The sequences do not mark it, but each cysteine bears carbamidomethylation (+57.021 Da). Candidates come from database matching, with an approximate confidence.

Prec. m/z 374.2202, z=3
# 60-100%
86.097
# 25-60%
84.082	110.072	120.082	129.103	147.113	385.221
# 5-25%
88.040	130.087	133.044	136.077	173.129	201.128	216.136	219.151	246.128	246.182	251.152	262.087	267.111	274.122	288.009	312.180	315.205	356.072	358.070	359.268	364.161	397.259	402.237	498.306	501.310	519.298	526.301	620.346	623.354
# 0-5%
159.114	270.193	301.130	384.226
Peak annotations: y(1) +K 147.11 | y(2) +V 246.18 | y(3) +L 359.27 | y(4) +C 519.30 | y(5) +T 620.35 | b(2) +SK 216.14 | b(3) +V 315.21 | b(4) +S 402.24 | b(5) +V 501.31 | y(1)-H2O 129.10 | y(1)-NH3 130.09 | b(4)-H2O 384.23 | int CL-CO 246.13 | int TC 262.09 | int CL 274.12 | immonium K-NH3 84.08 | immonium L/I 86.10 | immonium C(cam) 133.04
Potential peptides: {"SKVSVTCLVK": "firm"}
Formula: C48H89N13O15S; Intensity explained: 55%; Backbone bonds with an ion: 8 of 9; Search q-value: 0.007; Order not fixed by the main ion series: S1-K2

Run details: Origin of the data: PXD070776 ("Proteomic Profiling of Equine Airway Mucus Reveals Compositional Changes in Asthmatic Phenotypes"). The specimen is from Equus caballus. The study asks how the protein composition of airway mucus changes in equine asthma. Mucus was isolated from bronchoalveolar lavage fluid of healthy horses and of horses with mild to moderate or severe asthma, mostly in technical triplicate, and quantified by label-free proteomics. Conditions of this sample: material: airway mucus from bronchoalveolar lavage fluid; extract: Alcian Blue precipitated mucus pellet, FASP tryptic digest. Digested with trypsin. Precursors were fragmented using HCD; instrument: Q Exactive HF.